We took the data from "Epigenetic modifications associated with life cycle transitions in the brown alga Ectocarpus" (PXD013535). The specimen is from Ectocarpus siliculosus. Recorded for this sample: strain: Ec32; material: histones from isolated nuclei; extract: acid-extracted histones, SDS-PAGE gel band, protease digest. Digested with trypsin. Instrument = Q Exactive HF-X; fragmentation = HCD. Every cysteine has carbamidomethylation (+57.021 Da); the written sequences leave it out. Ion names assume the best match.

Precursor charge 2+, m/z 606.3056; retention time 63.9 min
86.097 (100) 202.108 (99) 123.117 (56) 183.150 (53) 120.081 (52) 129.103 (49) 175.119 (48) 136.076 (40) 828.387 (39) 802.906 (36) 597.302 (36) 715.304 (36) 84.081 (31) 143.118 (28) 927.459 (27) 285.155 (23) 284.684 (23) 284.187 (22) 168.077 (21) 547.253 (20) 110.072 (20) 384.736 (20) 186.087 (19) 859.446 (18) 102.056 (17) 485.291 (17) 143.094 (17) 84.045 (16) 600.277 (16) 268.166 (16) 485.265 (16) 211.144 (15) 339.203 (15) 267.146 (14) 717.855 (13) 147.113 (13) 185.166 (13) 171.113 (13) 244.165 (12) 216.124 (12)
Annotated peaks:
- y1, 175.119
- y4, 600.277
- y5, 715.304
- y6, 828.387
- y7, 927.459
- b2, 186.087
- b3, 285.155
- b2-H2O, 168.077
- b3-H2O, 267.146
- prec-H2O++, 597.302
- imm(Q-NH3), 84.045
- imm(L/I), 86.097
- imm(F), 120.081
- imm(Y), 136.076
Best hit: QGVVIDDYFR, 99%
PTMs: none; Calculated monoisotopic mass: 1210.5982 Da; Precursor mass error: -1.3 ppm; Intensity explained: 42%; Bond coverage: 6 of 9; Observed mass: 1210.597 Da; Stretches of unproven order: Q1-G2, D7-F9